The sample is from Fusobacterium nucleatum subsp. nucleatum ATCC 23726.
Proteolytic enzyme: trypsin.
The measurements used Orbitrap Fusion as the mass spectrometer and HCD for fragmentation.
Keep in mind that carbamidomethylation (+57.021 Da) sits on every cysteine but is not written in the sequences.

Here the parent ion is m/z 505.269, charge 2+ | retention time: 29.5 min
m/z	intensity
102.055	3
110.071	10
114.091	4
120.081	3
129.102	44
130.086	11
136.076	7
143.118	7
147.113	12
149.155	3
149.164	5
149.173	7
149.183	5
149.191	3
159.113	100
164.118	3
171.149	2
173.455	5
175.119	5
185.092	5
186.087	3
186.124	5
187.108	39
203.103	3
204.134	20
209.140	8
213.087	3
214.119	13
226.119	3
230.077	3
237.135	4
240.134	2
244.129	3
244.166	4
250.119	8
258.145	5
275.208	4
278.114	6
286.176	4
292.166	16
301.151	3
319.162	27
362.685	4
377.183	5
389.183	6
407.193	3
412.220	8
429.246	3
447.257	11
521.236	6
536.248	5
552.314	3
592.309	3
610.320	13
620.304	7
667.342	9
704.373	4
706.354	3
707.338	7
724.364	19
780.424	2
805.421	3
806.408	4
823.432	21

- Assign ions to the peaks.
  - 147.113: y1
- 204.134: y2
- 319.162: y3
- 447.257: y4
- 610.320: y5
- 724.364: y6
- 362.685: y6^2
- 823.432: y7
- 412.220: y7^2
- 187.108: b2
- 286.176: b3
- 806.408: b7
- 129.102: y1-H2O
- 130.086: y1-NH3
- 186.124: y2-H2O
- 301.151: y3-H2O
- 429.246: y4-H2O
- 592.309: y5-H2O
- 706.354: y6-H2O
- 707.338: y6-NH3
- 805.421: y7-H2O
- 159.113: a2
- 214.119: int. VN
- 244.129: int. KD
- 250.119: int. NY-CO
- 278.114: int. NY
- 292.166: int. YK
- 377.183: int. VNY
- 407.193: int. YKD
- 521.236: int. NYKD
- 136.076: imm. Y

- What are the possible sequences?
  SVVNYKDGK
Estimated confidence: 0.99

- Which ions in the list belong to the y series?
  y1, y2, y3, y4, y5, y6 and y7.